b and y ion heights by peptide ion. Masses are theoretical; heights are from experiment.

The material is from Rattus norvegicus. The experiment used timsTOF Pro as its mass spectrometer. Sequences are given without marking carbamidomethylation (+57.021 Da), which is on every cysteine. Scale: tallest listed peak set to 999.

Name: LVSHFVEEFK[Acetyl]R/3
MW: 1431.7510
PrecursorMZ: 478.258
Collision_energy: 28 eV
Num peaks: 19
246.650 329 y3²⁺
345.224 179 y2
406.719 302 b7²⁺
437.251 189 b4
471.240 216 b8²⁺
492.293 445 y3
567.291 478 y8²⁺
584.319 335 b5
610.807 295 y9²⁺
621.336 329 y4
660.341 999 y10²⁺
683.388 249 b6
750.378 551 y5
812.430 146 b7
849.446 461 y6
941.473 193 b8
996.515 445 y7
1133.574 173 y8
1220.606 149 y9

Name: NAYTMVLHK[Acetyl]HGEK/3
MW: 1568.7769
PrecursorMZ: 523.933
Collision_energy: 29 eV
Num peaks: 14
276.155 583 y2
333.177 329 y3
470.236 375 y4
495.280 516 y8²⁺
560.800 986 y9²⁺
611.324 288 y10²⁺
619.311 603 b10²⁺
640.341 268 y5
692.856 999 y11²⁺
728.374 718 y12²⁺
777.400 342 y6
890.484 409 y7
989.553 315 y8
1120.593 228 y9

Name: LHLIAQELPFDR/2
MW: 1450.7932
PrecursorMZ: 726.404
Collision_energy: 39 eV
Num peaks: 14
251.150 568 b2
364.234 920 b3
477.318 379 b4
534.267 346 y4
548.355 764 b5
647.351 633 y5
676.414 999 b6
776.394 392 y6
805.457 255 b7
904.452 242 y7
918.541 359 b8
975.489 829 y8
1088.573 522 y9
1201.658 575 y10

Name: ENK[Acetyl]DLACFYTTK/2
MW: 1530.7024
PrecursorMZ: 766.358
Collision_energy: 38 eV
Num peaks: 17
244.093 297 b2
248.160 245 y2
349.208 170 y3
414.198 191 b3
512.271 276 y4
529.225 176 b4
642.309 260 b5
659.340 318 y5
713.346 188 b6
819.371 999 y6
873.377 145 b7
890.408 445 y7
1003.492 297 y8
1020.445 191 b8
1118.519 257 y9
1284.557 136 b10
1288.624 160 y10

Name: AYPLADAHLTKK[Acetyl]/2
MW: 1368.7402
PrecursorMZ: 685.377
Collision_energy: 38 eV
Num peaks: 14
235.108 481 b2
317.218 540 y2
332.160 377 b3
418.266 999 y3
516.282 525 b5
531.350 659 y4
631.309 178 b6
668.409 474 y5
739.446 607 y6
854.473 821 y7
925.510 799 y8
952.489 363 b9
1038.594 548 y9
1135.647 570 y10

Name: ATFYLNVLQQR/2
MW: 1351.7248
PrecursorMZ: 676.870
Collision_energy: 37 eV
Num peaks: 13
303.178 109 y2
320.160 351 b3
431.236 259 y3
483.224 38 b4
544.320 456 y4
596.308 121 b5
643.389 514 y5
710.351 422 b6
757.432 890 y6
809.419 284 b7
870.516 999 y7
1033.579 581 y8
1180.647 318 y9

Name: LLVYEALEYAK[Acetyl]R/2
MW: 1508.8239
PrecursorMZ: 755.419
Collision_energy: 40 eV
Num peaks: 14
326.244 271 b3
345.224 490 y2
416.262 348 y3
489.307 264 b4
579.325 999 y4
618.350 780 b5
689.387 380 b6
708.367 760 y5
802.471 135 b7
821.452 728 y6
892.489 483 y7
931.513 142 b8
1021.531 380 y8
1184.595 702 y9

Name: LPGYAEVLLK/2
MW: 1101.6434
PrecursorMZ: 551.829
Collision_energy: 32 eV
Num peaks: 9
260.197 837 y2
373.281 175 y3
472.349 999 y4
601.392 999 y5
672.429 762 y6
730.377 587 b7
835.492 861 y7
892.514 649 y8
989.567 300 y9

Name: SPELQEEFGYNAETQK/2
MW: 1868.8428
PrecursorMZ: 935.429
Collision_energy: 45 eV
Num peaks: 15
275.171 818 y2
314.135 999 b3
427.219 647 b4
505.262 704 y4
555.277 476 b5
576.299 523 y5
684.320 476 b6
690.342 875 y6
813.362 352 b7
853.405 752 y7
910.427 685 y8
960.431 447 b8
1057.495 361 y9
1186.537 428 y10
1315.580 504 y11